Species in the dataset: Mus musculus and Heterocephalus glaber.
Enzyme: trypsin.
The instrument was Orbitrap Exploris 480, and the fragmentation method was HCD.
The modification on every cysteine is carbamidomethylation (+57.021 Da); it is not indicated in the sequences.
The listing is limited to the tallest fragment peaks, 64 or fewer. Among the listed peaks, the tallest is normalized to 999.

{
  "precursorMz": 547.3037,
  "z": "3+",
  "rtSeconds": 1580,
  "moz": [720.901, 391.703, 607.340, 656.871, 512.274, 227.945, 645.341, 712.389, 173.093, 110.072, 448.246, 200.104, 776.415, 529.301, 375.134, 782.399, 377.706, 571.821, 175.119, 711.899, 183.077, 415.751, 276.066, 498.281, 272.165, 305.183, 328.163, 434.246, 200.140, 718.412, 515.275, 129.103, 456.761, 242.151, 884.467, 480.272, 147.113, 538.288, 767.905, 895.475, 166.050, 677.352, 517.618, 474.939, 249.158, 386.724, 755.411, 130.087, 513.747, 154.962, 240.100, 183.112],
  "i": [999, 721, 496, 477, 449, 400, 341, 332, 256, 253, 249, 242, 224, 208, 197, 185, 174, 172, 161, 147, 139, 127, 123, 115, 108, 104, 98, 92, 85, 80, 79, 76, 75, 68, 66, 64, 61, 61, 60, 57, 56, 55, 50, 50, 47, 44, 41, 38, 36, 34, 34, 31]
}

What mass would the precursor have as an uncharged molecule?
In daltons, 1638.889, from (m/z − 1.00728) × 3.

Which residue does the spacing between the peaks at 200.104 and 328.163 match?
The match is glutamine (Q): gap 128.059, residue mass 128.059.

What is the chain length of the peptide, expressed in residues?
Peptide length = 14 residues.

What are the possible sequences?
AQQVALQEQEIARR (99%)

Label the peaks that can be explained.
y12^2+ = 720.901 | y10^2+ = 607.340 | y11^2+ = 656.871 | y12-NH3^2+ = 712.389 | b2 = 200.104 | y13-NH3^2+ = 776.415 | y9^2+ = 571.821 | y1 = 175.119 | y12-H2O^2+ = 711.899 | b2-NH3 = 183.077 | b3 = 328.163 | y8^2+ = 515.275 | internal LQ = 242.151 | y7-NH3 = 884.467 | y6^2+ = 386.724 | y6-NH3 = 755.411

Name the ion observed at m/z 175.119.
At m/z 175.119: y1, corresponding to the last residue (R), charge 1+.

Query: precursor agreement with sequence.
By calculation the m/z is 547.3007, which means an error of +5.5 ppm.

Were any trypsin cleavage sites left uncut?
Yes, 1; the enzyme did not cut after R13.

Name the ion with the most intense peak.
m/z 720.901: y12^2+, the last 12 residues (QVALQEQEIARR), charge 2+.